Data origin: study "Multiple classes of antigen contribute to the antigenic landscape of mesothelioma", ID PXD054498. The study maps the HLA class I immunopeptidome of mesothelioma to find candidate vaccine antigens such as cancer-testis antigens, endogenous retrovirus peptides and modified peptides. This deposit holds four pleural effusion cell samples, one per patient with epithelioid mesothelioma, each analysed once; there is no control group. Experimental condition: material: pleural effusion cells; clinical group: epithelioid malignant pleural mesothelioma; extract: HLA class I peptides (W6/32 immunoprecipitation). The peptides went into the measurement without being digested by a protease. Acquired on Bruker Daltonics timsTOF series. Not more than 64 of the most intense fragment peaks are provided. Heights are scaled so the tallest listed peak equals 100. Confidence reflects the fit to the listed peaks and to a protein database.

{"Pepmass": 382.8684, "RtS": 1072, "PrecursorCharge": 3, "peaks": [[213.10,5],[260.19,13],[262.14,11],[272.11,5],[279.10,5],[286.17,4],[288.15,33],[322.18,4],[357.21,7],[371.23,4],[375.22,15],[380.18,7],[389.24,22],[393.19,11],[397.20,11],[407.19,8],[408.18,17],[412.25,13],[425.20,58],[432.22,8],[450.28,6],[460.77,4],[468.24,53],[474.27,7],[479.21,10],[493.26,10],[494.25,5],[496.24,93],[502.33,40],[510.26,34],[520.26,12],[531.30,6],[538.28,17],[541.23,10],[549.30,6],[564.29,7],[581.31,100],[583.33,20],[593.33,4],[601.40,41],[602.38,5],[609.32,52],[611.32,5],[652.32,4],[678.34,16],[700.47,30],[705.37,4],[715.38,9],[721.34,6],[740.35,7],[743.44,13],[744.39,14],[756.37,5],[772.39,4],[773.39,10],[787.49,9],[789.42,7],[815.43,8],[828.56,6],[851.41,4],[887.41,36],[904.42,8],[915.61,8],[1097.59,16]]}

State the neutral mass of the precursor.
The expression (m/z − 1.00728) × 3 evaluates to 1145.583 Da.

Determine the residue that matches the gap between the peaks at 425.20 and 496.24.
Gap of 71.04 observed, consistent with residue mass 71.04 for alanine (A).

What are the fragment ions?
260.19 → y2
375.22 → y3
538.28 → y4
288.15 → b2
425.20 → b3
213.10 → b3(2+)
496.24 → b4
609.32 → b5
772.39 → b6
887.41 → b7
357.21 → y3-H2O
520.26 → y4-H2O
705.37 → y6-NH3
407.19 → b3-H2O
408.18 → b3-NH3
479.21 → b4-NH3
397.20 → a3
468.24 → a4
744.39 → a6
322.18 → internal-HAI

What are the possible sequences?
MRHAIYDKL (0.99)

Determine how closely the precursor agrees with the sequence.
By calculation the m/z is 382.8745, which means an error of -15.8 ppm.